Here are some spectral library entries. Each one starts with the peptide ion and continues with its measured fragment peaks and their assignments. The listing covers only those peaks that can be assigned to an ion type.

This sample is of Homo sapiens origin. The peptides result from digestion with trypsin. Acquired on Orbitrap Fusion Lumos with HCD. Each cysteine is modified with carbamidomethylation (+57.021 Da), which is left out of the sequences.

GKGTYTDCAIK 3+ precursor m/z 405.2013
129.1020 74 y1-H2O
130.0861 30 y1-NH3
136.0754 100 imm. Y
147.1125 46 y1
186.1234 13 b2
260.1965 19 y2
331.2342 13 y3
344.1925 12 b4
347.1018 20 internal DCA
491.2646 27 y4
507.2562 10 b5
606.2913 37 y5
707.3382 14 y6
ID confidence: high

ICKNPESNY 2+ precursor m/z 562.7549
136.0755 100 imm. Y
182.0810 40 y1
202.0822 23 internal SN
246.1268 21 a2
274.1219 52 b2
279.0974 19 y2-NH3
296.1241 18 y2
383.1565 13 y3
403.1759 13 internal CKN
428.1776 13 internal NPES
516.2603 53 b4
609.2511 57 y5
742.3537 20 b6
829.3867 13 b7
851.3890 74 y7
994.3920 16 y8-NH3
1011.4197 65 y8
ID confidence: high